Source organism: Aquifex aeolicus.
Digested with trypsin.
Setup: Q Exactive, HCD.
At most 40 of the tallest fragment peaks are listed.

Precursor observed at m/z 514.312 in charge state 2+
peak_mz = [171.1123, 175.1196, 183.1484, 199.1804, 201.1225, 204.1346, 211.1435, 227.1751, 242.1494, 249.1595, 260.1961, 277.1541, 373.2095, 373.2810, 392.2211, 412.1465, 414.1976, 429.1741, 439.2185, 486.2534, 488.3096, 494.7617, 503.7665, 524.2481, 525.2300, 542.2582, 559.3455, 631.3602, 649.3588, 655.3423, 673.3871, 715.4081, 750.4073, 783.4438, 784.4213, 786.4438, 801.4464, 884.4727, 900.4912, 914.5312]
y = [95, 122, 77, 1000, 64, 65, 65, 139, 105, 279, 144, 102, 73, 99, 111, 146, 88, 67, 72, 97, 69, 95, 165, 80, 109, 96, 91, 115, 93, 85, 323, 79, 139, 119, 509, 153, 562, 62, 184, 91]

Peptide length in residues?
The peptide has 9 residues.

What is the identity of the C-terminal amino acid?
K, that is, lysine.

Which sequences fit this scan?
LIQNADLIK
Confidence in the match: confident, 99%

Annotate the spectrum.
- y2, 260.1961
- y3, 373.2810
- y4, 488.3096
- y5, 559.3455
- y6, 673.3871
- y7, 801.4464
- y8, 914.5312
- b2, 227.1751
- b6, 655.3423
- y7-H2O, 783.4438
- y7-NH3, 784.4213
- y7-H2O²⁺, 392.2211
- b7-H2O, 750.4073
- a2, 199.1804
- internal IQ, 242.1494
- internal NADL, 414.1976
- internal QNAD, 429.1741